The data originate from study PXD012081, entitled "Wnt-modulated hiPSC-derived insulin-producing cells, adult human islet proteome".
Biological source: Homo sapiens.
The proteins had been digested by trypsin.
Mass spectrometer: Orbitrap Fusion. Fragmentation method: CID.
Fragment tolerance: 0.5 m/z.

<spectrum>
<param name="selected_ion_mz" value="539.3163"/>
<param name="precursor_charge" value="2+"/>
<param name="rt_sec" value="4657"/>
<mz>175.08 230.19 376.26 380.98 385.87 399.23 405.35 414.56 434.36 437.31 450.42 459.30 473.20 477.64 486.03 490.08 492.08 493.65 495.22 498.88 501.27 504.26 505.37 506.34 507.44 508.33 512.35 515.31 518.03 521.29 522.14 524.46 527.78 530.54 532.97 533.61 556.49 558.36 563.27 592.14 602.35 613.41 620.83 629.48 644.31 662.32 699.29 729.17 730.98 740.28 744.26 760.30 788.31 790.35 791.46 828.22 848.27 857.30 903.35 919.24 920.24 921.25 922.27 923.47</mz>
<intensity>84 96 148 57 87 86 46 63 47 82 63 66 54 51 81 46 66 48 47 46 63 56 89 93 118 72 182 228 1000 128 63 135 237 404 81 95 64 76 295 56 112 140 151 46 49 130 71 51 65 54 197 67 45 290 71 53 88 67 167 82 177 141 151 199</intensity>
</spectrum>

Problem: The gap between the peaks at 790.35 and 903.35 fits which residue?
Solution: With a residue mass of 113.08, leucine or isoleucine (L/I) matches the gap of 113.00.

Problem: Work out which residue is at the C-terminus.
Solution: Residue: arginine (R).

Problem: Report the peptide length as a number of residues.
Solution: It has 7 residues.

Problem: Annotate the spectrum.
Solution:
175.08	y1 +R
515.31	y4 +VQL
434.36	b2 +[TMT6plex]-GF
563.27	b3 +E
662.32	b4 +V
790.35	b5 +Q
903.35	b6 +L
399.23	y3-NH3
530.54	prec-H2O++

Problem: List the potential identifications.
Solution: [TMT6plex]-GFEVQLR
Est. probability: 0.98

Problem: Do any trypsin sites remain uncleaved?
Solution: Zero missed sites.